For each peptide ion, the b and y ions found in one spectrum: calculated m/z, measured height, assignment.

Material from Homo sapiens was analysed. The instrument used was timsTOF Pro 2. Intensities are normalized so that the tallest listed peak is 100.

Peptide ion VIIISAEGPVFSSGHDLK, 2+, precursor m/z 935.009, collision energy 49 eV
326.244 [35] = b3
439.328 [62] = b4
512.283 [81] = y4
526.360 [87] = b5
569.304 [55] = y5
597.397 [48] = b6
656.336 [100] = y6
726.440 [88] = b7
743.368 [58] = y7
783.461 [51] = b8
890.437 [46] = y8
989.505 [23] = y9
1086.558 [43] = y10
1143.579 [74] = y11
1272.622 [29] = y12
1343.659 [23] = y13
1430.691 [47] = y14
1543.775 [28] = y15

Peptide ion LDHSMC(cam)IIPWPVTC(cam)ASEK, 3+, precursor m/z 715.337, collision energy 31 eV
429.186 [53] = b7^2
434.225 [33] = y4
446.216 [100] = y8^2
485.728 [41] = b8^2
534.254 [46] = b9^2
539.255 [42] = y9^2
584.250 [42] = b5
587.782 [36] = y10^2
594.255 [15] = y5
644.324 [47] = y11^2
695.303 [36] = y6
744.280 [44] = b6
857.364 [36] = b7
891.412 [33] = b15^2
891.424 [34] = y8
970.448 [47] = b8
1077.503 [10] = y9
1174.556 [39] = y10

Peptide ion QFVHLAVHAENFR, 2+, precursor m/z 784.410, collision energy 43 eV
512.262 [59] = b4
636.310 [68] = y5
696.383 [100] = b6
773.369 [95] = y6
872.437 [42] = y7
943.474 [88] = y8
1056.558 [46] = y9
1193.617 [46] = y10

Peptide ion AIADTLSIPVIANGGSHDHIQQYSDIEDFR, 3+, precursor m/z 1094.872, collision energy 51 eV
322.187 [80] = y2
371.193 [61] = b4
566.257 [26] = y4
585.324 [73] = b6
586.765 [7] = y9^2
672.356 [41] = b7
679.341 [38] = y5
785.440 [36] = b8
881.400 [40] = y7
981.562 [26] = b10
1059.467 [64] = y18^2
1094.986 [80] = y19^2
1172.522 [58] = y9
1201.609 [46] = b23^2
1249.588 [100] = y22^2
1300.580 [69] = y10
1349.646 [43] = y24^2
1550.723 [59] = y12

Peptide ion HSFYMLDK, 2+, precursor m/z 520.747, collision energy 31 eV
262.140 [72] = y2
372.167 [46] = b3
375.224 [58] = y3
506.264 [100] = y4
535.230 [88] = b4
666.270 [93] = b5
669.328 [58] = y5
779.354 [49] = b6
816.396 [73] = y6
894.381 [86] = b7
903.428 [51] = y7